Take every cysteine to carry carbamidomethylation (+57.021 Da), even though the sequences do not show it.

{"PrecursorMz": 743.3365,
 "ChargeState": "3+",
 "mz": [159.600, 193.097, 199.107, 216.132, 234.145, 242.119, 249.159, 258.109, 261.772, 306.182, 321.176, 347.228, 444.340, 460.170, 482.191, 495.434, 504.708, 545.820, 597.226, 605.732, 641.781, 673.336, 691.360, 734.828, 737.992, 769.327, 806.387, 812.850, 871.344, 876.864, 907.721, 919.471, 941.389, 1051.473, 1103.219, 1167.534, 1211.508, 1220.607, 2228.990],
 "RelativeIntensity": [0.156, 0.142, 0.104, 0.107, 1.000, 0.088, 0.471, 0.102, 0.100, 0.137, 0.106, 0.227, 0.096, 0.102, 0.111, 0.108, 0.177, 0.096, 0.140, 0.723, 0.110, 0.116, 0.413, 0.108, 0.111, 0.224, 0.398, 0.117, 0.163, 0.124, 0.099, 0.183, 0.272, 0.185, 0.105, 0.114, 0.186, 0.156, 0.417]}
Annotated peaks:
m/z 234.145: y2
m/z 347.228: y3
m/z 691.360: y6
m/z 806.387: y7
m/z 919.471: y8
m/z 1220.607: y11
m/z 871.344: b8
m/z 504.708: b9(2+)
m/z 605.732: b11(2+)
m/z 769.327: b14(2+)
m/z 812.850: b15(2+)
m/z 876.864: b16(2+)
m/z 941.389: b17(2+)
m/z 216.132: y2-H2O
m/z 597.226: b11-NH3(2+)
m/z 258.109: internal-QE
m/z 460.170: internal-DSQE
Best candidate: KANDESN[-17.0265]EHSDVIDSQELSK
Match probability: 35%
Not ruled out: KAN[-17.0265]DESNEHSDVIDSQELSK (prob. 35%); anything else (prob. 30%)
The doubt is over which residue is modified.

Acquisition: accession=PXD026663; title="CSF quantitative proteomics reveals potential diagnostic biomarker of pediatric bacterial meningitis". The sample was prepared from Homo sapiens. Digestion: trypsin. Acquisition was done on Q Exactive. Processing: isotope clusters collapsed and converted to charge 1; other peaks left as measured.